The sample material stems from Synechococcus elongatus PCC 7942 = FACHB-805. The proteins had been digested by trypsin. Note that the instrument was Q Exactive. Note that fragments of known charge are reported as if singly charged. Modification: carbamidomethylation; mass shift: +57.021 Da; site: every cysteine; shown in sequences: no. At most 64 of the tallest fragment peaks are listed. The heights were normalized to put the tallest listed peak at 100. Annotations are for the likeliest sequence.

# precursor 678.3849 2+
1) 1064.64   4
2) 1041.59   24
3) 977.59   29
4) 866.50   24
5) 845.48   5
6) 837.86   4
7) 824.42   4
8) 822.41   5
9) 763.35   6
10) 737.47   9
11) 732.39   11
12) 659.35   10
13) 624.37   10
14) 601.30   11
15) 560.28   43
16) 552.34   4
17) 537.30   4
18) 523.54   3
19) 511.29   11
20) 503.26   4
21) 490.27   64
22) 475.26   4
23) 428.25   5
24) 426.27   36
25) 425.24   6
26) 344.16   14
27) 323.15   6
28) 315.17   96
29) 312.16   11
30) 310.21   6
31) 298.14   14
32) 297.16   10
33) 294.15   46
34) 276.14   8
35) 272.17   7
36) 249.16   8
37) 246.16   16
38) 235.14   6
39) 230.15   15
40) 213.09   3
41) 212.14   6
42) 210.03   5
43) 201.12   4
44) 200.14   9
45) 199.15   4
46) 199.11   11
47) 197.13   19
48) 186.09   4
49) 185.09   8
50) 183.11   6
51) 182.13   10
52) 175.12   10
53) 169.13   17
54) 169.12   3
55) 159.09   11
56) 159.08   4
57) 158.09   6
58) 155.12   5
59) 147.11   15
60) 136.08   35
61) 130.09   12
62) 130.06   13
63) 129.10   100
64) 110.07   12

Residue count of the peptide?
Residues: 12.

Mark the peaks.
147.11: y_1 | 294.15: y_2 | 490.27: y_4 | 845.48: y_7 | 1041.59: y_9 | 200.14: b_2 | 315.17: b_3 | 511.29: b_5 | 624.37: b_6 | 866.50: b_8 | 129.10: y_1-H2O | 130.09: y_1-NH3 | 230.15: y_2-CH4SO | 276.14: y_2-H2O | 426.27: y_4-CH4SO | 601.30: y_5-H2O | 182.13: b_2-H2O | 183.11: b_2-NH3 | 297.16: b_3-H2O | 298.14: b_3-NH3 | 425.24: b_8-NH3(2+) | 169.13: internal-PV-CO | 185.09: internal-DP-CO | 197.13: internal-PV | 213.09: internal-DP | 310.21: internal-PVL | 312.16: internal-DPV | 344.16: internal-PVM[Oxidation] | 552.34: internal-PVLLE

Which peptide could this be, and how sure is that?
  KADPVLLEPVM[Oxidation]K	very high, 99%

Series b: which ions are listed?
b2, b3, b5, b6 and b8.

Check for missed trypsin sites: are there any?
Cleavage did not occur after K1; the total is 1.

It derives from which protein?
Elongation factor G (fusA, Q31PV4), residues 595 to 606.